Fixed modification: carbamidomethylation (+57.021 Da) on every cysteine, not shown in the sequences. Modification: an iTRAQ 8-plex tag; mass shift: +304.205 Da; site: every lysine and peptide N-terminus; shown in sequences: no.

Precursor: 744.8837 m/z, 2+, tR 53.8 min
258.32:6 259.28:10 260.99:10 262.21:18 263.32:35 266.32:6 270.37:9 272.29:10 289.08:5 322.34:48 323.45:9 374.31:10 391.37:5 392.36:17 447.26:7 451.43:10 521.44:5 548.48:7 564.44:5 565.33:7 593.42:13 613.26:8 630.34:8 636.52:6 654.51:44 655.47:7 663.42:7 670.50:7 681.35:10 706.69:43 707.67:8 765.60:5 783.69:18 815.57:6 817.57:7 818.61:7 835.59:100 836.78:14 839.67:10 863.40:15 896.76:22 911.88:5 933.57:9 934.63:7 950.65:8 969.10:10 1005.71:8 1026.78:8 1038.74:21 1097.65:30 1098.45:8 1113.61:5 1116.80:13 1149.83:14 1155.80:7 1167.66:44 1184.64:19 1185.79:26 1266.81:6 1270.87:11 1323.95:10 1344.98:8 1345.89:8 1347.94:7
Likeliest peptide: SFDEIAAEFR
Confidence: 99%
Modifications: only the fixed ones
Matched intensity: 55%
Backbone bonds with an ion: 7 of 9
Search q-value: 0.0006
Order not fixed by the main ion series: F9-R10
Assigned peaks: 322.34 y2 | 451.43 y3 | 593.42 y5 | 706.69 y6 | 835.59 y7 | 950.65 y8 | 1097.65 y9 | 392.36 b1 | 654.51 b3 | 783.69 b4 | 896.76 b5 | 1038.74 b7 | 1167.66 b8 | 817.57 y7-H2O | 818.61 y7-NH3 | 933.57 y8-NH3 | 521.44 b2-H2O | 636.52 b3-H2O | 765.60 b4-H2O | 655.47 b3 iso1 | 707.67 y6 iso1 | 836.78 y7 iso1 | 934.63 y8-NH3 iso1

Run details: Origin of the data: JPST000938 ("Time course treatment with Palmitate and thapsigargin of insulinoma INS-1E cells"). organism=Rattus rattus. Sample details: material: INS-1E insulinoma cells; strain: INS-1E. Protein cleavage by trypsin. Which instrument and fragmentation? LTQ Orbitrap Velos and CID. Fragments were measured at unit resolution, so match them within 0.5 m/z.